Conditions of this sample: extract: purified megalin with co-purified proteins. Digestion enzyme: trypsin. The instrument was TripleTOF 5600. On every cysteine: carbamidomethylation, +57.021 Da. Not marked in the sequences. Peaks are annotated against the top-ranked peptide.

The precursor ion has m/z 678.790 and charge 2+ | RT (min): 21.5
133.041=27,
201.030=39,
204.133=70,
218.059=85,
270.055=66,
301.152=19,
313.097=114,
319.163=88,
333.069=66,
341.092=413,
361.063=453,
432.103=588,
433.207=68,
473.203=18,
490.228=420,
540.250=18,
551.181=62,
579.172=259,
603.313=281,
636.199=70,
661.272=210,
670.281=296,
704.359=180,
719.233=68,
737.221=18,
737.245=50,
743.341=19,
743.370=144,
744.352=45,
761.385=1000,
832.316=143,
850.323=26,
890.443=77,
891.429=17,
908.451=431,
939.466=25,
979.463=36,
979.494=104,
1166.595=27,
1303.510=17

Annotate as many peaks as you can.
ion	m/z
y2	204.133
y3	319.163
y4	433.207
y5	490.228
y6	603.313
y7	704.359
y8	761.385
y9	908.451
y10	979.494
b2	218.059
y3-H2O	301.152
y5-NH3	473.203
y8-H2O	743.370
y8-NH3	744.352
y9-H2O	890.443
y9-NH3	891.429
a1	133.041
p-NH3²⁺	670.281

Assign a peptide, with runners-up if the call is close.
CGCAFGTLGNDGK - 0.99